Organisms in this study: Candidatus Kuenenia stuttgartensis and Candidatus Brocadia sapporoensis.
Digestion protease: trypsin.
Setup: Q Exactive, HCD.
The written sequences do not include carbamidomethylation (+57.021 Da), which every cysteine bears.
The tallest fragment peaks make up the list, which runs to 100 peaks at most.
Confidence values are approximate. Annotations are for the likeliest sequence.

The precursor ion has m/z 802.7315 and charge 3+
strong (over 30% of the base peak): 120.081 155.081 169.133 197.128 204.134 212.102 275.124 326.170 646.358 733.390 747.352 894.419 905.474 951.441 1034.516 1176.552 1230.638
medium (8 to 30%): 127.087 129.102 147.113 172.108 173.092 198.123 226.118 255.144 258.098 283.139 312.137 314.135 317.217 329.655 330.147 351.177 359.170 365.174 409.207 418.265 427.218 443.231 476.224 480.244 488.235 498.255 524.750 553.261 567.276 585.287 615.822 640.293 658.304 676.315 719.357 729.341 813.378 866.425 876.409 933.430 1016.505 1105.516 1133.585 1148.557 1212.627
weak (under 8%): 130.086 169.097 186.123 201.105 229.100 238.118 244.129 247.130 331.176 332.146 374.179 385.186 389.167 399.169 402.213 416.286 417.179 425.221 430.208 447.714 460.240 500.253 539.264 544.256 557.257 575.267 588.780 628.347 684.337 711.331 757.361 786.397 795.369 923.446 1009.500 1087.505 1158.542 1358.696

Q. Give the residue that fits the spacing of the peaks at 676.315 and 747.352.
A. A difference of 71.037 is observed; it matches alanine (A), residue mass 71.037.

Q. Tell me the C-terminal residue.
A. Lysine, K.

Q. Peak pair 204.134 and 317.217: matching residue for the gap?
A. The gap amounts to 113.083; the matching residue is leucine or isoleucine (L/I) at residue mass 113.084.

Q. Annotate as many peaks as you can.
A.
* 120.081 = immonium F
* 127.087 = internal GP-28
* 129.102 = y(1)-18
* 130.086 = y(1)-17
* 147.113 = y(1)
* 155.081 = internal GP
* 169.097 = internal AP
* 169.133 = internal PV-28
* 173.092 = internal TA
* 186.123 = y(2)-18
* 197.128 = internal PV
* 201.105 = internal PM-28
* 204.134 = y(2)
* 212.102 = internal GPG
* 226.118 = internal PGA
* 229.100 = internal PM
* 244.129 = internal GVS
* 247.130 = a(2)
* 275.124 = b(2)
* 283.139 = internal GPGA
* 312.137 = internal PMT-18
* 314.135 = b(3)-18
* 317.217 = y(3)
* 326.170 = internal PVE
* 329.655 = b(7)-18^2+
* 330.147 = internal PMT
* 332.146 = b(3)
* 351.177 = internal HGGV
* 359.170 = internal FGPG
* 365.174 = b(8)-18^2+
* 374.179 = b(8)^2+
* 389.167 = b(4)
* 417.179 = internal SPMT
* 418.265 = y(4)
* 427.218 = internal PVET
* 443.231 = internal PMTL
* 447.714 = b(9)^2+
* 460.240 = a(5)
* 476.224 = b(10)^2+
* 488.235 = b(5)
* 498.255 = internal PVETA
* 500.253 = internal PMTLG
* 524.750 = b(11)^2+
* 544.256 = b(12)-18^2+
* 553.261 = b(12)^2+
* 557.257 = b(6)-18
* 575.267 = b(6)
* 585.287 = internal PVETAS
* 588.780 = b(13)^2+
* 615.822 = y(12)^2+
* 628.347 = y(6)-18
* 646.358 = y(6)
* 658.304 = b(7)-18
* 676.315 = b(7)
* 719.357 = a(8)
* 729.341 = b(8)-18
* 733.390 = y(7)
* 747.352 = b(8)
* 866.425 = a(9)
* 876.409 = b(9)-18
* 894.419 = b(9)
* 905.474 = y(9)
* 923.446 = a(10)
* 933.430 = b(10)-18
* 951.441 = b(10)
* 1016.505 = y(10)-18
* 1034.516 = y(10)
* 1087.505 = b(12)-18
* 1105.516 = b(12)
* 1133.585 = y(11)
* 1148.557 = a(13)
* 1158.542 = b(13)-18
* 1176.552 = b(13)
* 1212.627 = y(12)-18
* 1230.638 = y(12)
* 1358.696 = y(14)

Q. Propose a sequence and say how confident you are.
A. HHGGVSTAFGPGAPVETASPMTLGK
Confidence: 99%